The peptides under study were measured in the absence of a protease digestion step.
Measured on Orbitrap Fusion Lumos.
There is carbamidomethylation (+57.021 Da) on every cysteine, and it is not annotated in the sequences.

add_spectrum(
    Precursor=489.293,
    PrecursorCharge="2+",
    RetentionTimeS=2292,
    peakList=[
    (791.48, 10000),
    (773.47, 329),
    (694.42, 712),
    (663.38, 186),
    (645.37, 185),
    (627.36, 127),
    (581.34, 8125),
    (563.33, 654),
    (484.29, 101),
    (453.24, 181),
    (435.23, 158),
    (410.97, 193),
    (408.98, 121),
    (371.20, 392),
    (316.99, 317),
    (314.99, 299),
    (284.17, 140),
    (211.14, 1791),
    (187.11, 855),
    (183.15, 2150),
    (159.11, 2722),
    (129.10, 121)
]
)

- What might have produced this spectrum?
  SVPLPISHK
Posterior probability: 0.99
Other candidates: none in contention

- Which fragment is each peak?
  284.17 y2 | 371.20 y3 | 484.29 y4 | 581.34 y5 | 791.48 y7 | 187.11 b2 | 129.10 y1-H2O | 563.33 y5-H2O | 773.47 y7-H2O | 159.11 a2 | 183.15 PL-CO internal | 211.14 PL internal | 435.23 PISH internal | 645.37 PLPISH internal

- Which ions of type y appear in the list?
  y2, y3, y4, y5 and y7.

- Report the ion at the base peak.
  m/z 791.48 = y7; the last 7 residues (PLPISHK), charge 1+.

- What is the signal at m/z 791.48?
  m/z 791.48 is identified as y7, representing the last 7 residues (PLPISHK), charge 1+.

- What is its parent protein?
  Ubiquitin carboxyl-terminal hydrolase 11 (USP11, P51784), residues 485 to 493.